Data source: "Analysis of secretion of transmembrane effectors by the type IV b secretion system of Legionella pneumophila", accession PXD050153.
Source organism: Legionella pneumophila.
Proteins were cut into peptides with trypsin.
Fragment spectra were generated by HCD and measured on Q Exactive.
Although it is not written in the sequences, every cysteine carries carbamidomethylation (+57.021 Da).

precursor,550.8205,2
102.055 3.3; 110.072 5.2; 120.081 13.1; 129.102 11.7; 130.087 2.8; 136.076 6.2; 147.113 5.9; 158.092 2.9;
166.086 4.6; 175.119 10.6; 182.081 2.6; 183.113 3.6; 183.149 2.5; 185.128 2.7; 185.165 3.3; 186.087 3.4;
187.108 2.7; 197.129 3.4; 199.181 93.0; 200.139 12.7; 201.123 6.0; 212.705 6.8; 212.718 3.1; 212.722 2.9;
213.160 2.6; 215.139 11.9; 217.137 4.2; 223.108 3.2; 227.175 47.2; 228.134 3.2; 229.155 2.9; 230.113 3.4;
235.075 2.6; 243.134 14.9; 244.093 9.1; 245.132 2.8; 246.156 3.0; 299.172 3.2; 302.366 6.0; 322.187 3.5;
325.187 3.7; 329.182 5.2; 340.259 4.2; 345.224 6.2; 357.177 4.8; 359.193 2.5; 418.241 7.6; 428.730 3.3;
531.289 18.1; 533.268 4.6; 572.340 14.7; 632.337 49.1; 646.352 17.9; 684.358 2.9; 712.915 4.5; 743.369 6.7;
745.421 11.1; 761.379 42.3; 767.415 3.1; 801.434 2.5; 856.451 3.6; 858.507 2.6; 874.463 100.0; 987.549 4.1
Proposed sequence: LILETGEVAR
Reliability: 99%
PTMs: none
Calculated monoisotopic mass: 1099.6237 Da
Intensity explained: 65%
Cleavages seen: 8 of 9
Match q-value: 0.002
Taxon: Legionella pneumophila
Precursor neutral mass: 1099.626 Da
Residues the ladder does not order: G6-E7
Peaks accounted for:
mz,ion
102.06,imm. E
158.09,y1-17
175.12,y1
199.18,a2
215.14,int. LE-28
227.18,b2
243.13,int. LE
246.16,y2
340.26,b3
345.22,y3
357.18,int. GEVA
428.73,y8-18^2+
531.29,y5
632.34,y6
743.37,y7-18
761.38,y7
856.45,y8-18
874.46,y8
987.55,y9